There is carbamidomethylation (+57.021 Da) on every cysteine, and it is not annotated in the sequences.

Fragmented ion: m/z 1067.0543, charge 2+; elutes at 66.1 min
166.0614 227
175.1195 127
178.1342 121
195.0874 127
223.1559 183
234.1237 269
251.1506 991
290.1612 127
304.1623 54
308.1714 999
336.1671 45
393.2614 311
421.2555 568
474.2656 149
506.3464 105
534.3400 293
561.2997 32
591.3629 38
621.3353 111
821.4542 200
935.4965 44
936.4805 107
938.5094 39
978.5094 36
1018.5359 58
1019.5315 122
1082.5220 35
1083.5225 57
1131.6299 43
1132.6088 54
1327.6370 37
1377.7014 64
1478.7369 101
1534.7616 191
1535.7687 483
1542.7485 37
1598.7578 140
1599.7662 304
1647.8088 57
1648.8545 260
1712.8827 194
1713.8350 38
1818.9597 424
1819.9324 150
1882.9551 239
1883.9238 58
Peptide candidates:
1. LHGLIGTNMIM(ox)N(deam)SIFGLER 90%
2. LHGLIGTNM(ox)IMN(deam)SIFGLER 5%
These differ only in where the modification sits.
Mods: oxidation on M11 and deamidation on N12; Molecular formula: C93H153N25O28S2; Calculated monoisotopic mass: 2132.0758 Da; Mass error: +8.5 ppm; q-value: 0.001; Observed mass: 2132.094 Da; Order taken from the database: L1-H2, T7-N8, M9-I10, S13-I14, G16-L17
Matched peaks for the first candidate:
166.0614 227 ?
175.1195 127 y1
178.1342 121 ?
195.0874 127 internal-HG
223.1559 183 a2
234.1237 269 ?
251.1506 991 b2
290.1612 127 b3-H2O
304.1623 54 y2
308.1714 999 b3
336.1671 45 ?
393.2614 311 a4
421.2555 568 b4
474.2656 149 y4
506.3464 105 a5
534.3400 293 b5
561.2997 32 ?
591.3629 38 b6
621.3353 111 y5
821.4542 200 y7
935.4965 44 ?
936.4805 107 y8
938.5094 39 ?
978.5094 36 ?
1018.5359 58 ?
1019.5315 122 ?
1082.5220 35 ?
1083.5225 57 y9
1131.6299 43 ?
1132.6088 54 y10-CH4SO
1327.6370 37 y11
1377.7014 64 ?
1478.7369 101 y13-CH4SO
1534.7616 191 ?
1535.7687 483 ?
1542.7485 37 y13
1598.7578 140 ?
1599.7662 304 y14
1647.8088 57 ?
1648.8545 260 ?
1712.8827 194 ?
1713.8350 38 ?
1818.9597 424 ?
1819.9324 150 ?
1882.9551 239 y17
1883.9238 58 ?

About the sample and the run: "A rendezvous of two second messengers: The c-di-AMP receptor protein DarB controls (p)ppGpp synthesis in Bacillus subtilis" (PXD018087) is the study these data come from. Species: Bacillus subtilis subsp. subtilis str. 168. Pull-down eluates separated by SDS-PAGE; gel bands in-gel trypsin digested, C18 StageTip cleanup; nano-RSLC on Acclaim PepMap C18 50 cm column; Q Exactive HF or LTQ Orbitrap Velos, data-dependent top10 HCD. Sample conditions: strain: 168; material: affinity pull-down eluate; extract: SDS-PAGE gel band, in-gel trypsin digest. enzyme=trypsin. Ion dissociation was performed by HCD.